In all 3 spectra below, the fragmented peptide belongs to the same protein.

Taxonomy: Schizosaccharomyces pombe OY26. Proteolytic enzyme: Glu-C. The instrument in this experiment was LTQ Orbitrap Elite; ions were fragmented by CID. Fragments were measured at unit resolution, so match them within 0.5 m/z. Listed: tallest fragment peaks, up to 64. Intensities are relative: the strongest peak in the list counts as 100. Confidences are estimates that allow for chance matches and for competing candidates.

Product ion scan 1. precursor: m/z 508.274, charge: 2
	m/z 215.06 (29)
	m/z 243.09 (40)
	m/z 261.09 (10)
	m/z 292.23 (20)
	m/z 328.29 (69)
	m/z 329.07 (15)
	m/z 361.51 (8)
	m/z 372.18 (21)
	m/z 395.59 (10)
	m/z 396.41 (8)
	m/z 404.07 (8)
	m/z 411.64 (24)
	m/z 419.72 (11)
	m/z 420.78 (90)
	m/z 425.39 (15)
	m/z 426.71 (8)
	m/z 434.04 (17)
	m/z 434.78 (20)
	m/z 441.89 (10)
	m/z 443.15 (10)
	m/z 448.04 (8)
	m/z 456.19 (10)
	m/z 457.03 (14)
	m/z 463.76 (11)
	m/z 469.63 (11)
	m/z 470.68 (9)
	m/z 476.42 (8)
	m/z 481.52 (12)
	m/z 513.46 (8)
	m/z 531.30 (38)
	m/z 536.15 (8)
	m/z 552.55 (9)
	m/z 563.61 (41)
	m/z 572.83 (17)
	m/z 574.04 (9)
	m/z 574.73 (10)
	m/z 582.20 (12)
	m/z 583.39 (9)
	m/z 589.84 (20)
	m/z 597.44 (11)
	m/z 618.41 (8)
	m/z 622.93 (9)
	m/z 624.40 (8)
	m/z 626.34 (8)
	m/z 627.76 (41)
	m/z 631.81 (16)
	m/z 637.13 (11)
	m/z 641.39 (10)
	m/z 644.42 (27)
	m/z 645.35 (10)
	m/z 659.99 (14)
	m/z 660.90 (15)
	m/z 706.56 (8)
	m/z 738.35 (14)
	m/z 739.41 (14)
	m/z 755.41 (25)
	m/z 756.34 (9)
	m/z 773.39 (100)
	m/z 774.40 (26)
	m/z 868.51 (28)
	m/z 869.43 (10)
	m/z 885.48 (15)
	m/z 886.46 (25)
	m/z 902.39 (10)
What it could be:
1. LEEIRNLE (99%)
Explained peaks: a2 = 215.06, b2 = 243.09, y2 = 261.09, b3 = 372.18, y4 = 531.30, b5-17 = 624.40, y5-18 = 626.34, b5 = 641.39, y5 = 644.42, y5 isotope = 645.35, b6-17 = 738.35, b6 = 755.41, b6 isotope = 756.34, y6 = 773.39, y6 isotope = 774.40, b7 = 868.51, b7 isotope = 869.43, y7-17 = 885.48, y7 = 902.39

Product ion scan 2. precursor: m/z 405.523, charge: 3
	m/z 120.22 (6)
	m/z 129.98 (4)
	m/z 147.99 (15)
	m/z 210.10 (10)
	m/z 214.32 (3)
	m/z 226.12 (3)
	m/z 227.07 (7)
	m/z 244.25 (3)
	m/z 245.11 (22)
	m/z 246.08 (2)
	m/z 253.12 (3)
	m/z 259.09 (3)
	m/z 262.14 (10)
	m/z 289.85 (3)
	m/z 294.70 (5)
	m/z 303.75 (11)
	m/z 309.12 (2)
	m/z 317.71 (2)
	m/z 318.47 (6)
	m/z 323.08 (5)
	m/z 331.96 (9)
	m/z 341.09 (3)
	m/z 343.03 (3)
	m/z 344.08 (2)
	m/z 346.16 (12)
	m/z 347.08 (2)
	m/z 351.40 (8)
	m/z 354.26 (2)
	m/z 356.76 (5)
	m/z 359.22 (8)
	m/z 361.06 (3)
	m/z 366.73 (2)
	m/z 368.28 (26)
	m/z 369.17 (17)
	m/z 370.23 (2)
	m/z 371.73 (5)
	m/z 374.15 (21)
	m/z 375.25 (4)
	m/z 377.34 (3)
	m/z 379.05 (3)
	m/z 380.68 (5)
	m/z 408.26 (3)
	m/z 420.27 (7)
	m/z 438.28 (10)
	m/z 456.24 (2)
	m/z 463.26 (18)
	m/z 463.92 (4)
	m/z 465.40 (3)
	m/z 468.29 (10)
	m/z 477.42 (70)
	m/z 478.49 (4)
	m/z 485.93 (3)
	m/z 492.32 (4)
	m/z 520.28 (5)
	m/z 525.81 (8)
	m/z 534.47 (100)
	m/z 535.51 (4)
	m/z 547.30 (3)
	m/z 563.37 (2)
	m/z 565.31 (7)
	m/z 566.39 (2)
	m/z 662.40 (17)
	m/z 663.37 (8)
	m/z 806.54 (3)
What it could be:
1. RGHSPAEAFNE (99%)
Explained peaks: F immonium = 120.22, y1 = 147.99, y2-17 = 245.11, y2 = 262.14, b6^2+ = 303.75, b7^2+ = 368.28, b4-18 = 420.27, b4 = 438.28, y4-17 = 463.26, b9-18^2+ = 468.29, b9^2+ = 477.42, b10^2+ = 534.47, y6-18 = 662.40, y6-18 isotope = 663.37, b8 = 806.54

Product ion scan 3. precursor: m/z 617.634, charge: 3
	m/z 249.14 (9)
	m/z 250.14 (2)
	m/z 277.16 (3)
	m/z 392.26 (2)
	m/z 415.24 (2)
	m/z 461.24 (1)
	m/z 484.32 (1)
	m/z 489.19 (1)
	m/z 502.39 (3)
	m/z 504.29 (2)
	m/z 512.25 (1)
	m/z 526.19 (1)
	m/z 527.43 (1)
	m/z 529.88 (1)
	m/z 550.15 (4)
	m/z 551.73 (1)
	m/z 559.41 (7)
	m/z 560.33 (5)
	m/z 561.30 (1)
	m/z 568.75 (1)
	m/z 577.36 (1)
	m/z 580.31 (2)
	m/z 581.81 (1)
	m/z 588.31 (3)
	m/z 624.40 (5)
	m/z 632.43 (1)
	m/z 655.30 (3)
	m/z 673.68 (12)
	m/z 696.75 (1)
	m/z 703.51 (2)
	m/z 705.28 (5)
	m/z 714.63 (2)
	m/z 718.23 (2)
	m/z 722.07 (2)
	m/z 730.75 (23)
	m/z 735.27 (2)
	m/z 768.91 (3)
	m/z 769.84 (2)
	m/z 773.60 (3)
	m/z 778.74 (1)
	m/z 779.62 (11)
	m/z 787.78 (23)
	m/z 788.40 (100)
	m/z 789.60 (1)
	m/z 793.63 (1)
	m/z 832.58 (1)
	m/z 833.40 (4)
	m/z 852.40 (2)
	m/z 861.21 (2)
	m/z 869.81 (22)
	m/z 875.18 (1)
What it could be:
1. LYDNVENGNEAKRSLE (99%)
Explained peaks: a2 = 249.14, b2 = 277.16, y9^2+ = 502.39, y4 = 504.29, y10^2+ = 559.41, b5-17 = 588.31, y12^2+ = 673.68, y6 = 703.51, y13^2+ = 730.75, y14^2+ = 787.78, y15^2+ = 869.81

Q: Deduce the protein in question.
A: Probable ketol-acid reductoisomerase, mitochondrial (ilv5, P78827).

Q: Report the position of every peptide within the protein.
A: RGHSPAEAFNE (288-298), LYDNVENGNEAKRSLE (349-364), LEEIRNLE (379-386).

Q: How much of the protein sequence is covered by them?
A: In residues: 35 of 404, or 9%.